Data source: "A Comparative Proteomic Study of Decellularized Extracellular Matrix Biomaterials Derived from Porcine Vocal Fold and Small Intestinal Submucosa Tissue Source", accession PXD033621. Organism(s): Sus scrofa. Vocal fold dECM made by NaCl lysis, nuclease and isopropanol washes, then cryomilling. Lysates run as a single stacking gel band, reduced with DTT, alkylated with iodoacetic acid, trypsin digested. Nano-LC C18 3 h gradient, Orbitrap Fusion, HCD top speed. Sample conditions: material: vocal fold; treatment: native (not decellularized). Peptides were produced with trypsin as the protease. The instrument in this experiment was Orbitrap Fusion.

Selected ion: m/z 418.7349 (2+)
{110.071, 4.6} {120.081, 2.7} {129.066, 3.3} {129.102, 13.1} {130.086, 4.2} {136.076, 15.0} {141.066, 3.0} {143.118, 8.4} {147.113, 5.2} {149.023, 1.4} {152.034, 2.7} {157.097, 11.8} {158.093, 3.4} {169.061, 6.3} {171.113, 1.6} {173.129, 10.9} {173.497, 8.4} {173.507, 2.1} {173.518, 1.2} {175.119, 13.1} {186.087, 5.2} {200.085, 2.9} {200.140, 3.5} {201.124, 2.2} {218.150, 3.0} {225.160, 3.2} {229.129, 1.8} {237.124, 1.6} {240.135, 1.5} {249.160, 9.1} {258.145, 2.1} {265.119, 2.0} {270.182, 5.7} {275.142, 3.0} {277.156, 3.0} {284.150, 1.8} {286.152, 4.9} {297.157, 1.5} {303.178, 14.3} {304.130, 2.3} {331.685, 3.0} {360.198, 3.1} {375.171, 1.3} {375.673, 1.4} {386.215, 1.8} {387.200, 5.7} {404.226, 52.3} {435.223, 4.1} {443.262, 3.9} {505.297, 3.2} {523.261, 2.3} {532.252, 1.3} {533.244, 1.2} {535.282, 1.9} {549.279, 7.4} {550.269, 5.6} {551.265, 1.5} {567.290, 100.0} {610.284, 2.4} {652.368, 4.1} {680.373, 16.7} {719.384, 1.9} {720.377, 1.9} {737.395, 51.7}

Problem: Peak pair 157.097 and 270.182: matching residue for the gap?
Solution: Observed difference: 113.085. Matching residue: leucine or isoleucine (L/I). Residue mass: 113.084.

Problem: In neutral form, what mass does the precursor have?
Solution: Computed: 835.455 Da. Method: (m/z − 1.00728) × 2.

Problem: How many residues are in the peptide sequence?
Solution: 8 residues in total.

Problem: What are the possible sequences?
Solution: VGIYTGAR [99%]

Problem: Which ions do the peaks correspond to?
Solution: internal GA = 129.066, a(2)+ = 129.102, immonium Y = 136.076, internal GI-CO = 143.118, b(2)+ = 157.097, y(1)-NH3+ = 158.093, internal GI = 171.113, y(1)+ = 175.119, y(2)-NH3+ = 229.129, internal YT-CO = 237.124, internal IY-CO = 249.160, internal YT = 265.119, b(3)+ = 270.182, y(5)-H2O++ = 275.142, internal IY = 277.156, y(5)++ = 284.150, y(3)-NH3+ = 286.152, y(3)+ = 303.178, y(6)-H2O++ = 331.685, y(7)-H2O++ = 360.198, y(4)-H2O+ = 386.215, y(4)-NH3+ = 387.200, y(4)+ = 404.226, internal GIYT = 435.223, y(5)-H2O+ = 549.279, y(5)-NH3+ = 550.269, y(5)+ = 567.290, y(6)+ = 680.373, y(7)-H2O+ = 719.384, y(7)+ = 737.395

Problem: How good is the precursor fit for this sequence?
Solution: From the calculated m/z, 418.7349, an error of +0.1 ppm follows.

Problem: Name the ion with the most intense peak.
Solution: m/z 567.290 is assigned as y(5)+, that is, the last 5 residues (YTGAR), charge 1+.

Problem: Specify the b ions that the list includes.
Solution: b2 and b3.

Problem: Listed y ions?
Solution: y1, y3, y4, y5, y6 and y7.